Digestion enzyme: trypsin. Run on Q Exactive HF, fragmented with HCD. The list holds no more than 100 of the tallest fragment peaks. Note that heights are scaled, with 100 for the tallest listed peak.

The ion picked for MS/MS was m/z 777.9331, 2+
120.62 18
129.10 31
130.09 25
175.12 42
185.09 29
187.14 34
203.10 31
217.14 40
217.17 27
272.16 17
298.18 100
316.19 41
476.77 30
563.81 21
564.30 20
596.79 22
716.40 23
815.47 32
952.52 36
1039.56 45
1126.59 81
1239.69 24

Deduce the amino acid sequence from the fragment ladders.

The precursor ion at m/z 777.9331 carries charge 2+, so its neutral mass is 1553.852 Da.

From the C-terminus, the y series, with water plus one proton (19.018) as its origin:
y1 175.12: +156.10 = R
y ion 716.40: +541.28 = an open gap
y ion 815.47: +99.07 = V
y ion 952.52: +137.05 = H
y ion 1039.56: +87.04 = S
y ion 1126.59: +87.03 = S
y ion 1239.69: +113.10 = L/I
Going from the last y ion to the whole peptide (MH+): 315.17 = an open gap

b series, read from the N-terminus, starting from a proton (1.007):
b2 203.10: +202.09 = tentatively A + M, or T + T, order unknown
b3 316.19: +113.09 = L/I

From these steps alone: <gap 202.09>LLSSHV<gap 541.28>R. L stands for leucine or isoleucine, which have the same mass.

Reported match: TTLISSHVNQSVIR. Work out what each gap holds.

TT accounts for the 202.09 gap (calc. 202.095).
NQSVI accounts for the 541.28 gap (calc. 541.286).
Peptide mass: 1553.853 Da (calculated).

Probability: 99%
Peaks accounted for: 175.12 = y1+ | 185.09 = b2-H2O+ | 203.10 = b2+ | 298.18 = b3-H2O+ | 316.19 = b3+ | 476.77 = y8++ | 563.81 = y10++ | 716.40 = y6+ | 815.47 = y7+ | 952.52 = y8+ | 1039.56 = y9+ | 1126.59 = y10+ | 1239.69 = y11+